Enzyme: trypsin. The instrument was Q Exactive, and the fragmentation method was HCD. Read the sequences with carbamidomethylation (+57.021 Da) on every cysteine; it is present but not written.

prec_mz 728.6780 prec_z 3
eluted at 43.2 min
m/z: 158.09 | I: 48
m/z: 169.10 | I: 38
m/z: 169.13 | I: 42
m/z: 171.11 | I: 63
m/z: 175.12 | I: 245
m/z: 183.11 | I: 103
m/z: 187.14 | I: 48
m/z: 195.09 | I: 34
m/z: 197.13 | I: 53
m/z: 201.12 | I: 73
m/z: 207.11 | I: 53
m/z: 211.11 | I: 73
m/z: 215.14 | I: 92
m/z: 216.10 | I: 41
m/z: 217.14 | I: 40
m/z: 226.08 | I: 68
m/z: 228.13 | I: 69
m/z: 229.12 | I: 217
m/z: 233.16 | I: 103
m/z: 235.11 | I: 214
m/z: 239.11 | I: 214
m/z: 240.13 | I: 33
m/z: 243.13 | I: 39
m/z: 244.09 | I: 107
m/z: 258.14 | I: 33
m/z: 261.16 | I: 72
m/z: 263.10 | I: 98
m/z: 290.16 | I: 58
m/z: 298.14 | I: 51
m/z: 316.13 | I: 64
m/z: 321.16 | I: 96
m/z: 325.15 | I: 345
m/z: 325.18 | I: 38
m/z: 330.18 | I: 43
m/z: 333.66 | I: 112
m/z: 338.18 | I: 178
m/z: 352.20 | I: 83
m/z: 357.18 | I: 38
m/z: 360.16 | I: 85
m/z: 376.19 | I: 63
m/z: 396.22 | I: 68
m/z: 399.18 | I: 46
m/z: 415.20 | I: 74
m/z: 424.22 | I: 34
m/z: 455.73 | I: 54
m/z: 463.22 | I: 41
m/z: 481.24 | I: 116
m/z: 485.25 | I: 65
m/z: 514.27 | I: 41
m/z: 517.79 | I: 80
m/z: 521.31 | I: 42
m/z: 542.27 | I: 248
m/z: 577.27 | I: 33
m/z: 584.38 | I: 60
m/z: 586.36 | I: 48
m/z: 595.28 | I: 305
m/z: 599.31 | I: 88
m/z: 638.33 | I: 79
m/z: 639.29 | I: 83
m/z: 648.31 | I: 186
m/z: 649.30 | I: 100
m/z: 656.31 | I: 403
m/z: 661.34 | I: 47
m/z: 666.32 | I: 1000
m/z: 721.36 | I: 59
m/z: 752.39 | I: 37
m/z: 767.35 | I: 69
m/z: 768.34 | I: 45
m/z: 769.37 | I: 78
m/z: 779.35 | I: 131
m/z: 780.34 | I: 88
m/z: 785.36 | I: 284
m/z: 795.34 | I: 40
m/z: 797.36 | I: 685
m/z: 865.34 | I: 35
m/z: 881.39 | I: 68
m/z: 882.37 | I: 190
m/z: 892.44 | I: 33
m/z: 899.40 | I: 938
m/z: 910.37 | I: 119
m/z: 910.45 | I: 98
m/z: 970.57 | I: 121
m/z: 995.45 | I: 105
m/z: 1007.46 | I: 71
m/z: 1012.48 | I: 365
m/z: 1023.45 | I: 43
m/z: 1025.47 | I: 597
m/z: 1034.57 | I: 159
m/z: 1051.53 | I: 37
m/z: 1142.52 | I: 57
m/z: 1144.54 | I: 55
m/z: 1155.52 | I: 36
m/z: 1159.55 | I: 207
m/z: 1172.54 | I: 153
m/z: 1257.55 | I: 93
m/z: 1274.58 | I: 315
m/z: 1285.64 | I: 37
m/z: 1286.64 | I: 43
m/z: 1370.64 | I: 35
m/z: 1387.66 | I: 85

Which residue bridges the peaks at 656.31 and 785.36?
The two peaks differ by 129.05; this matches glutamate (E), residue mass 129.04.

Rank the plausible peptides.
{"HTIENAMIDFLNENGFYR": "99%"}

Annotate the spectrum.
y_1-NH3: 158.09
y_1: 175.12
int. TI-CO: 187.14
int. TI-H2O: 197.13
int. ID-CO: 201.12
int. TI: 215.14
int. EN-CO: 216.10
int. EN-H2O: 226.08
int. LN: 228.13
int. ID: 229.12
int. FL-CO: 233.16
int. DF-CO: 235.11
b_2: 239.11
int. IE: 243.13
int. EN: 244.09
int. FL: 261.16
int. DF: 263.10
b_5++: 298.14
y_2-NH3: 321.16
b_6-NH3++: 325.15
b_6++: 333.66
y_2: 338.18
b_3: 352.20
int. IEN: 357.18
int. MID: 360.16
int. IDF: 376.19
b_7++: 399.18
b_8++: 455.73
b_4: 481.24
y_3: 485.25
y_4: 542.27
b_5-H2O: 577.27
b_5: 595.28
a_6: 638.33
y_5-NH3: 639.29
b_6-H2O: 648.31
y_5: 656.31
b_6: 666.32
y_6-H2O: 767.35
a_7: 769.37
b_7-H2O: 779.35
b_7-NH3: 780.34
y_6: 785.36
b_7: 797.36
y_7-H2O: 881.39
y_7-NH3: 882.37
b_8-H2O: 892.44
y_7: 899.40
b_8: 910.45
y_8-NH3: 995.45
b_9-H2O: 1007.46
y_8: 1012.48
b_9: 1025.47
y_9-NH3: 1142.52
a_10: 1144.54
b_10-NH3: 1155.52
y_9: 1159.55
b_10: 1172.54
y_10-NH3: 1257.55
y_10: 1274.58
y_11-NH3: 1370.64
y_11: 1387.66

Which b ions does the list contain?
b2, b3, b4, b5, b6, b7, b8, b9 and b10.

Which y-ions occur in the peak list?
y1, y2, y3, y4, y5, y6, y7, y8, y9, y10 and y11.